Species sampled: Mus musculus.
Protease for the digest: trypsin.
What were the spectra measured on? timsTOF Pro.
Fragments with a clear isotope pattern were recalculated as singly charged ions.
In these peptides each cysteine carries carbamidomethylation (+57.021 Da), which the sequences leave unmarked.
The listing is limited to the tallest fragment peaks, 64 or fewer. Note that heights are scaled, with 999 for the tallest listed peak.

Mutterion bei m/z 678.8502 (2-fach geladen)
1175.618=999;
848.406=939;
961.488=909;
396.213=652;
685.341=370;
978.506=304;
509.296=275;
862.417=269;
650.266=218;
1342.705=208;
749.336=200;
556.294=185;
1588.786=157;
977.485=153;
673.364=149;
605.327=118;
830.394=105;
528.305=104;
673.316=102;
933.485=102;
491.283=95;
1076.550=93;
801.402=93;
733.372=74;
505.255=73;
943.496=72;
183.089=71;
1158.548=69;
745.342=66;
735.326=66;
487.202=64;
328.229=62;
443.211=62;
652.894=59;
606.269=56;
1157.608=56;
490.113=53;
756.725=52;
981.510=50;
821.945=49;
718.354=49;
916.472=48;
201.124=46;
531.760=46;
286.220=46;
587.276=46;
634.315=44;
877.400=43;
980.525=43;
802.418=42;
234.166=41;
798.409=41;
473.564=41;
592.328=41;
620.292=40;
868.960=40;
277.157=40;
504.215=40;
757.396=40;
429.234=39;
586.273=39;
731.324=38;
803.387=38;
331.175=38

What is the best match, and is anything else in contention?
VVEDIEYLK(+86.04)Y (strong)

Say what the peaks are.
396.21 -> y2 | 443.21 -> b4 | 487.20 -> internal-EDIE | 491.28 -> y3-18 | 509.30 -> y3 | 528.31 -> a5 | 556.29 -> b5 | 685.34 -> b6 | 801.40 -> y5 | 830.39 -> b7-18 | 848.41 -> b7 | 961.49 -> b8 | 1157.61 -> b9-18 | 1158.55 -> y8 | 1175.62 -> b9

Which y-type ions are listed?
y2, y3, y5 and y8.

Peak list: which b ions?
b4, b5, b6, b7, b8 and b9.

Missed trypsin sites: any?
None were missed.